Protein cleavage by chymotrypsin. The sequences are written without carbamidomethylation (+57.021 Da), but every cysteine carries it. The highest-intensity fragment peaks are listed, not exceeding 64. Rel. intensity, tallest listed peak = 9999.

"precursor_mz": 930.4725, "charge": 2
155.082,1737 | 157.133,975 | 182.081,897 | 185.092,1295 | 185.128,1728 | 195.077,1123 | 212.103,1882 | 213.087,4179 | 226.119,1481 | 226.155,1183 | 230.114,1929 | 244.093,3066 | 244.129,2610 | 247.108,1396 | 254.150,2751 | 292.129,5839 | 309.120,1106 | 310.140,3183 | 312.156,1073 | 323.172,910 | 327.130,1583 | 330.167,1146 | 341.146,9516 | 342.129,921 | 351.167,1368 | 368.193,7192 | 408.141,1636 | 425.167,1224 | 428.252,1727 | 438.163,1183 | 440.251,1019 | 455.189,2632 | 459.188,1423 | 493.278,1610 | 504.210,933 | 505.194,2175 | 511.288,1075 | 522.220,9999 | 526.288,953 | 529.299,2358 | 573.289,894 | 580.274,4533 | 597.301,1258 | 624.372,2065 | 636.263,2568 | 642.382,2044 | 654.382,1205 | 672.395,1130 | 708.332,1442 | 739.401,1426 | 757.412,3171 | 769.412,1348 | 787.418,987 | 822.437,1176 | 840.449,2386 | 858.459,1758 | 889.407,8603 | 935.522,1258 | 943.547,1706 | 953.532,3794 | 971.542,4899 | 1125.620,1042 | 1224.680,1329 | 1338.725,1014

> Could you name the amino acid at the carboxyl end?
Y = tyrosine.

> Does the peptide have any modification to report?
None.

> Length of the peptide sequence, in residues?
17 residues long.

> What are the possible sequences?
ALDKTLDTLPGVNPDQY, high, 99%

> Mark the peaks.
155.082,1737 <int(PG)> | 157.133,975 <a_2> | 182.081,897 <y_1> | 185.092,1295 <int(PD-CO)> | 185.128,1728 <b_2> | 195.077,1123 <none> | 212.103,1882 <int(NP)> | 213.087,4179 <int(PD)> | 226.119,1481 <none> | 226.155,1183 <none> | 230.114,1929 <none> | 244.093,3066 <int(DQ)> | 244.129,2610 <int(DK)> | 247.108,1396 <none> | 254.150,2751 <int(PGV)> | 292.129,5839 <y_2-H2O> | 309.120,1106 <none> | 310.140,3183 <y_2> | 312.156,1073 <int(TLD-H2O)> | 323.172,910 <none> | 327.130,1583 <int(NPD)> | 330.167,1146 <int(TLD)> | 341.146,9516 <int(PDQ)> | 342.129,921 <none> | 351.167,1368 <none> | 368.193,7192 <int(PGVN)> | 408.141,1636 <y_3-NH3> | 425.167,1224 <y_3> | 428.252,1727 <b_4> | 438.163,1183 <none> | 440.251,1019 <none> | 455.189,2632 <int(NPDQ)> | 459.188,1423 <none> | 493.278,1610 <none> | 504.210,933 <y_4-H2O> | 505.194,2175 <y_4-NH3> | 511.288,1075 <b_5-H2O> | 522.220,9999 <y_4> | 526.288,953 <b_10-NH3^2> | 529.299,2358 <b_5> | 573.289,894 <none> | 580.274,4533 <int(PGVNPD)> | 597.301,1258 <none> | 624.372,2065 <b_6-H2O> | 636.263,2568 <y_5> | 642.382,2044 <b_6> | 654.382,1205 <none> | 672.395,1130 <none> | 708.332,1442 <none> | 739.401,1426 <b_7-H2O> | 757.412,3171 <b_7> | 769.412,1348 <none> | 787.418,987 <none> | 822.437,1176 <none> | 840.449,2386 <b_8-H2O> | 858.459,1758 <b_8> | 889.407,8603 <y_8> | 935.522,1258 <none> | 943.547,1706 <a_9> | 953.532,3794 <b_9-H2O> | 971.542,4899 <b_9> | 1125.620,1042 <b_11> | 1224.680,1329 <b_12> | 1338.725,1014 <b_13>

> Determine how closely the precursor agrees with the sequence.
From the calculated m/z, 930.4729, an error of -0.4 ppm follows.

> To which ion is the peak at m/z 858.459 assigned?
That peak, m/z 858.459, is b_8: the first 8 residues (ALDKTLDT), charge 1+.

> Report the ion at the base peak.
The identity of the m/z 522.220 peak is y_4: the last 4 residues (PDQY), charge 1+.